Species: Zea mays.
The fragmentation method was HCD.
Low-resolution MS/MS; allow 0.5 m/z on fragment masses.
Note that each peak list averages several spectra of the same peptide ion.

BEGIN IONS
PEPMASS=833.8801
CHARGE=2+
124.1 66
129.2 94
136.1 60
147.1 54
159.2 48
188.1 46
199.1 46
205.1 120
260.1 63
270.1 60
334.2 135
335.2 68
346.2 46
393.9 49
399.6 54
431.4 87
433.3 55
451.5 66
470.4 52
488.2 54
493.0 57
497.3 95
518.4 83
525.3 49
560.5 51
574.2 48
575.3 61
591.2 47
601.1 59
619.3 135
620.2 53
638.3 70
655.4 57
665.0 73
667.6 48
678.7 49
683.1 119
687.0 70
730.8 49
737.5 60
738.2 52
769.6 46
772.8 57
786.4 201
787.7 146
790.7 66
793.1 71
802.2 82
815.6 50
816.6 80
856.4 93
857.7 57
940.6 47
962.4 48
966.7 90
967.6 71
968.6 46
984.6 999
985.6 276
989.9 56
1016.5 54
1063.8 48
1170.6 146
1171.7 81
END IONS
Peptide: GM(+15.99)EYWPTPEEQRK (0.99)
Monoisotopic mass: 1665.7457 Da
Matched peaks:
129.2 y1-H2O
136.1 imm(Y)
147.1 y1
159.2 imm(W)
205.1 b2
334.2 b3
393.9 y6++
431.4 y3
493.0 y8++
497.3 b4
560.5 y4
655.4 a5
683.1 b5
786.4 y6
984.6 y8
985.6 y8 isotope
1170.6 y9
1171.7 y9 isotope